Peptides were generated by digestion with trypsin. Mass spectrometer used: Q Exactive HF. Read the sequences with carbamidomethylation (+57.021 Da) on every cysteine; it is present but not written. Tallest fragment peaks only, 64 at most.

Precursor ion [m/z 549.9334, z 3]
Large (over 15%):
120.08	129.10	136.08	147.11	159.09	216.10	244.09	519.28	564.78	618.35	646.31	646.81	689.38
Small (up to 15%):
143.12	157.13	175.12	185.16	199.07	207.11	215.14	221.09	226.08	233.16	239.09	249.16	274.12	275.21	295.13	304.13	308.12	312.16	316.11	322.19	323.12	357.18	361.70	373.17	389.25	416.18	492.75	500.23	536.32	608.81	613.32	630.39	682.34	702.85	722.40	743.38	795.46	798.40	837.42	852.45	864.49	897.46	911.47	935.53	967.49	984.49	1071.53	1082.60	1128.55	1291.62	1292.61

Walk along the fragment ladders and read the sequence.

Precursor m/z 549.9334, charge 3+, neutral mass 1646.778 Da.

y series from the C-terminal end, starting value H2O + H+ (19.018):
y1 147.11: +128.09 = K
y2 275.21: +128.10 = K
y3 389.25: +114.04 = N
y4 536.32: +147.07 = F
y5 722.40: +186.08 = W
y6 837.42: +115.02 = D
y7 984.49: +147.07 = F
y8 1071.53: +87.04 = S
y9 1128.55: +57.02 = G
y10 1291.62: +163.07 = Y
Step from the final y ion to the whole peptide (MH+): 356.17 = a gap that this step does not resolve

b ladder, read from the N-terminal end, beginning with a proton (1.007):
b2 244.09: +243.08 = a gap, perhaps D + Q, or E + N, or G + W
b3 357.18: +113.09 = L/I

These steps get as far as [243.08 Da]LYGSFDWFNKK, leaving the gaps open. L stands for leucine or isoleucine, which have the same mass.

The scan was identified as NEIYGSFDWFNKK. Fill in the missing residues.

- NE: calculated 243.086, observed 243.08
Peptide mass: 1646.773 Da (calculated).

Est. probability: 99%
Annotation: 136.08: Y immonium, 120.08: F immonium, 129.10: y1-18, 216.10: a2, 244.09: b2, 159.09: W immonium, 147.11: y1, 564.78: y9^2, 646.81: y10^2 iso1, 646.31: y10^2, 722.40: y5, 1128.55: y9, 226.08: b2-18, 837.42: y6, 536.32: y4, 221.09: internal YG, 357.18: b3, 389.25: y3, 984.49: y7, 1071.53: y8, 275.21: y2, 308.12: internal YGS, 492.75: y7^2, 361.70: y5^2, 1292.61: y10 iso1, 702.85: y11^2, 1291.62: y10